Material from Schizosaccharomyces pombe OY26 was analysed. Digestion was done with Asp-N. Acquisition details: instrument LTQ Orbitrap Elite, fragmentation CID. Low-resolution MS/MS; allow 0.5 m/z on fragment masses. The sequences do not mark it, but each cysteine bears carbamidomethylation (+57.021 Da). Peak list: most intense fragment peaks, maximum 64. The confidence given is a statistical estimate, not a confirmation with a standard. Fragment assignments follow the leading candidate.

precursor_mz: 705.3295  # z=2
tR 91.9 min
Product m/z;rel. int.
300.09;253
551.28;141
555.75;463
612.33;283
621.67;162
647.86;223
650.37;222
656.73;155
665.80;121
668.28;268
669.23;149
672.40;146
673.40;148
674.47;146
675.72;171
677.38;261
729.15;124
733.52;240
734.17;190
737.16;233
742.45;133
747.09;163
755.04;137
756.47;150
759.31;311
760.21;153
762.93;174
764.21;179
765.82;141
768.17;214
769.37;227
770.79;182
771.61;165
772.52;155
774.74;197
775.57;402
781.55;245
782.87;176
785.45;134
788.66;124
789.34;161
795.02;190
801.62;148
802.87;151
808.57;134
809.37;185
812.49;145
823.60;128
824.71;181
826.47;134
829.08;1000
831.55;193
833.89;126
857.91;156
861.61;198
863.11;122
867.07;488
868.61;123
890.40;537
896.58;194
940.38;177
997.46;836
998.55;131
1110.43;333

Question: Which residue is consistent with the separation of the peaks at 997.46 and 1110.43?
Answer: With a residue mass of 113.08, leucine or isoleucine (L/I) matches the gap of 112.97.

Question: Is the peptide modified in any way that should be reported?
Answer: Yes, the peptide has oxidation on M8.

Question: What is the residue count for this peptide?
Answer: 12 amino acid residues.

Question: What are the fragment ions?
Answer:
551.28,y4
826.47,y6 +QM(+15.99)
940.38,y7 +N
997.46,y8 +G
1110.43,y9 +L
555.75,y9 2+
612.33,y10 2+ +I
647.86,y11 2+ +A
300.09,b3 +DAI
998.55,y8 13C

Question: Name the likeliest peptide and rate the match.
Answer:
1) DAILGNQM(+15.99)FTHF (confidence 99%)

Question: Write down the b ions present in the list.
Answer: b3.

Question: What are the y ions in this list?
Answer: y4, y6, y7, y8, y9, y10 and y11.